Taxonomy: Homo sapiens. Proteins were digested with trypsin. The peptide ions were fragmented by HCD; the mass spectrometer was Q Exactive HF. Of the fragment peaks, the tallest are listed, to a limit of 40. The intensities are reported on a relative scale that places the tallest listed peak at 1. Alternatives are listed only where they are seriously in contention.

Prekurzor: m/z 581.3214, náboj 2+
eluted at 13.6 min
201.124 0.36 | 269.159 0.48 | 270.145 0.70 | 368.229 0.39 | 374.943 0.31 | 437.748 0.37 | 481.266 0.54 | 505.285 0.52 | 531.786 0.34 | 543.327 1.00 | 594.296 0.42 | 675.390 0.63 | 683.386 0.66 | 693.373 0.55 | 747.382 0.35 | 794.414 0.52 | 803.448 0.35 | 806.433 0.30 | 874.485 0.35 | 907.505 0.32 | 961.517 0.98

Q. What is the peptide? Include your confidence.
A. VTSAQK(ac)HVLH [99%]

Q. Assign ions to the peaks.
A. 201.124 (b2), 269.159 (y2), 270.145 (b3-H2O), 368.229 (y3), 437.748 (y7^2), 481.266 (y8^2), 505.285 (y4), 531.786 (y9^2), 675.390 (y5), 794.414 (b7), 803.448 (y6), 874.485 (y7), 961.517 (y8)

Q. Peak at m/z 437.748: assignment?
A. It is y7^2 at m/z 437.748: the last 7 residues (AQKHVLH), charge 2+.

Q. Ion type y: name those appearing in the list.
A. y2, y3, y4, y5, y6, y7, y8 and y9.